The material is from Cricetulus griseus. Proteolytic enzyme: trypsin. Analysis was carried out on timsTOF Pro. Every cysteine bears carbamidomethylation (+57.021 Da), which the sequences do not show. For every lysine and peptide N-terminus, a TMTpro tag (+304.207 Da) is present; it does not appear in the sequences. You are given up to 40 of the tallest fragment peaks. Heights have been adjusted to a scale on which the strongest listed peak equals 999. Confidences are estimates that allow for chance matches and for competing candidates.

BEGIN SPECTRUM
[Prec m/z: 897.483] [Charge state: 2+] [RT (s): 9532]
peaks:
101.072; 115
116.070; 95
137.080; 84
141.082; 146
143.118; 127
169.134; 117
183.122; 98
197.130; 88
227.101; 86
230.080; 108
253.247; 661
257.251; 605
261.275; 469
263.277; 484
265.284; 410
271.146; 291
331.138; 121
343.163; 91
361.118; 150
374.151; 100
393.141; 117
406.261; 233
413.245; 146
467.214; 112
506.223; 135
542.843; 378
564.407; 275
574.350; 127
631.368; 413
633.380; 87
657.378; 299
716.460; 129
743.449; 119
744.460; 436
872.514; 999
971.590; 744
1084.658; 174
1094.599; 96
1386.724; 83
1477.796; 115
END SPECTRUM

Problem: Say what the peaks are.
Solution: 406.261 b1+ +T, 574.350 b3+ +PA, 631.368 b4+ +G, 744.460 b5+ +L, 872.514 b6+ +Q, 971.590 b7+ +V, 1084.658 b8+ +L, 716.460 a5+, 343.163 internal-LND, 393.141 internal-NDY, 506.223 internal-LNDY, 101.072 immonium Q

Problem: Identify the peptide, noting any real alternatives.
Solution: {"TPAGLQVLNDYLAD": "high, 99%"}

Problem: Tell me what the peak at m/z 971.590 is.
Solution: mz=971.590; ion=b7+; description=the first 7 residues (TPAGLQV), charge 1+